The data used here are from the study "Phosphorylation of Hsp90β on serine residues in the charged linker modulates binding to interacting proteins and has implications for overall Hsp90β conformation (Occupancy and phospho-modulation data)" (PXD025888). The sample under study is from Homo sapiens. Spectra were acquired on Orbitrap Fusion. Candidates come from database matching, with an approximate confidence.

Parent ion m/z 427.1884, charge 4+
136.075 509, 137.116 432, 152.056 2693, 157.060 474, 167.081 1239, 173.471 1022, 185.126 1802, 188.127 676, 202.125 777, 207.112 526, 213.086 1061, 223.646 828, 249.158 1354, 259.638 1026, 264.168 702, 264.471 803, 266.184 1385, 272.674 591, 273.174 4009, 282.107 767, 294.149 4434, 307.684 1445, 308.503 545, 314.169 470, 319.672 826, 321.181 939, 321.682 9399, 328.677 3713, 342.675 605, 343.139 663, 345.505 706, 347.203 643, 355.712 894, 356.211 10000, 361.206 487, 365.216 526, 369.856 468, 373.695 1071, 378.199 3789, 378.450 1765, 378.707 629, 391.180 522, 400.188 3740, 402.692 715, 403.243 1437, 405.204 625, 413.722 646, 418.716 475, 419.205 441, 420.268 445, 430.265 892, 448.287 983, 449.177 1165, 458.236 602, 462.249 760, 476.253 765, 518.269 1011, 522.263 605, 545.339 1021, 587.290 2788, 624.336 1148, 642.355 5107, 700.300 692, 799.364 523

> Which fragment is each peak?
* 185.126 = y_1 +R[Label:13C(6)15N(4)]
* 448.287 = y_3 +PR[Label:13C(6)15N(4)]
* 545.339 = y_4 +P
* 273.174 = y_4++
* 266.184 = b_2 +VR[Label:13C(6)15N(4)]
* 403.243 = b_3 +H
* 202.125 = b_3++
* 518.269 = b_4 +D
* 259.638 = b_4++
* 343.139 = b_5++ +S[Phospho]
* 449.177 = b_7++ +PD
* 307.684 = y_5-H3PO4++
* 356.211 = y_6-H3PO4++
* 413.722 = y_7-H3PO4++
* 462.249 = y_8-H3PO4++
* 249.158 = b_2-NH3
* 587.290 = b_5-H3PO4
* 294.149 = b_5-H3PO4++
* 342.675 = b_6-H3PO4++
* 799.364 = b_7-H3PO4
* 400.188 = b_7-H3PO4++
* 402.692 = precursor-H3PO4++++
* 213.086 = int(PD)
* 264.168 = int(PR[Label:13C(6)15N(4)])
* 419.205 = int(R[Label:13C(6)15N(4)]HD)

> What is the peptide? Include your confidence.
VR[Label:13C(6)15N(4)]HDS[Phospho]PDPS[Phospho]PPR[Label:13C(6)15N(4)]R[Label:13C(6)15N(4)] 99%

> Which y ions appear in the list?
y1, y3 and y4.

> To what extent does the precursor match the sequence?
The calculated m/z equals 427.1892; accordingly, the error equals -1.9 ppm.

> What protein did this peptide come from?
BUD13 homolog (BUD13, Q9BRD0), residues 218 to 230.